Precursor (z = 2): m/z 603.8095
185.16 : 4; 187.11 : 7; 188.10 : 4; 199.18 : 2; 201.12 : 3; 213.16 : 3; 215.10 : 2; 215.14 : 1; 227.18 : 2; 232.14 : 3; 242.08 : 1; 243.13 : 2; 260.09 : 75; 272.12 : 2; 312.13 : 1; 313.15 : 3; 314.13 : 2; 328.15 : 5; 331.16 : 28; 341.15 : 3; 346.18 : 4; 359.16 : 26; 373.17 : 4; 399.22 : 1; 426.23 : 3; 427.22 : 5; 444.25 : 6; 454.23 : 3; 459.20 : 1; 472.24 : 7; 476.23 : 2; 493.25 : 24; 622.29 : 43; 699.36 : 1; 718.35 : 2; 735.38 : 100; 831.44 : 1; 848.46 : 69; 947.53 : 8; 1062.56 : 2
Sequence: SGDVILEFNGR
Confidence: near certain
Modified residues: none; Formula: C52H83N15O18; Calculated monoisotopic mass: 1205.6041 Da; Matched intensity: 93%; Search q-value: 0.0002; Source protein: Serine protease (CT1447, Q8KCH4); Position in protein: 346-356; Neutral mass: 1205.604 Da; Order not shown by the fragments: S1-G2, G10-R11
What each peak is:
185.16 : 4 = int(VI-CO); 187.11 : 7 = int(DV-CO); 188.10 : 4 = ?; 199.18 : 2 = int(IL-CO); 201.12 : 3 = ?; 213.16 : 3 = int(VI); 215.10 : 2 = int(DV); 215.14 : 1 = int(LE-CO); 227.18 : 2 = int(IL); 232.14 : 3 = y2; 242.08 : 1 = b3-H2O; 243.13 : 2 = int(LE); 260.09 : 75 = b3; 272.12 : 2 = int(GDV); 312.13 : 1 = ?; 313.15 : 3 = ?; 314.13 : 2 = ?; 328.15 : 5 = ?; 331.16 : 28 = a4; 341.15 : 3 = b4-H2O; 346.18 : 4 = y3; 359.16 : 26 = b4; 373.17 : 4 = ?; 399.22 : 1 = ?; 426.23 : 3 = ?; 427.22 : 5 = ?; 444.25 : 6 = a5; 454.23 : 3 = b5-H2O; 459.20 : 1 = ?; 472.24 : 7 = b5; 476.23 : 2 = y4-NH3; 493.25 : 24 = y4; 622.29 : 43 = y5; 699.36 : 1 = ?; 718.35 : 2 = y6-NH3; 735.38 : 100 = y6; 831.44 : 1 = y7-NH3; 848.46 : 69 = y7; 947.53 : 8 = y8; 1062.56 : 2 = y9

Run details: The sample analysed here came from Chlorobaculum tepidum TLS. Label-free proteomics of the green sulfur bacterium Chlorobaculum tepidum at different metabolic states: sulfur production (10 h), start (20 h) and end (40 h) of sulfur consumption after incubation. Whole cell lysates and purified extracellular sulfur globules were analysed. Recorded for this sample: material: extracellular sulfur globules; time: 20 hours post incubation. Digest: trypsin. Fragmented by HCD.